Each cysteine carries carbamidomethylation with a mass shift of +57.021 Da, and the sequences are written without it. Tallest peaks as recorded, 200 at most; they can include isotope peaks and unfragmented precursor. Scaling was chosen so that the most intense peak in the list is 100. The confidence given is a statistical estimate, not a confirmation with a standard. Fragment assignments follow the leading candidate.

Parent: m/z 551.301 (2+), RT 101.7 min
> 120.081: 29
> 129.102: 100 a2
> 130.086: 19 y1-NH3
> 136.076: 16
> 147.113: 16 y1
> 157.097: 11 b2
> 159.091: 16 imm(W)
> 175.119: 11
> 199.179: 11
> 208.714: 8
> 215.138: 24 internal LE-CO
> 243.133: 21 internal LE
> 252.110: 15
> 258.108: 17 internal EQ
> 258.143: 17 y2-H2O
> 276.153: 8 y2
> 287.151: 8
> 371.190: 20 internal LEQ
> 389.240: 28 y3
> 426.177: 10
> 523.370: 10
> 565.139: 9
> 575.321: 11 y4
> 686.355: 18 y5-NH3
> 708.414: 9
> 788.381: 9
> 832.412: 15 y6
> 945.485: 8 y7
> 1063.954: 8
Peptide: GVLEQWLEK
Confidence: confident
Modifications: none; Monoisotopic mass: 1100.5866 Da; Share of listed intensity explained: 70%; Backbone bonds with an ion: 6 of 8; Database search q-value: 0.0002; Protein match: site-specific DNA-methyltransferase (adenine-specific) (PMI2479, B4EWU6); Residues: 28-36; Taxon: Proteus mirabilis; Precursor neutral mass: 1100.587 Da; Stretches of unproven order: G1-V2, E4-Q5

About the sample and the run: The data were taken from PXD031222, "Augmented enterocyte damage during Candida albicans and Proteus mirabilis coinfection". The study's record names Candida albicans and Proteus mirabilis HI4320. Enzyme: trypsin. Measured on Q Exactive HF.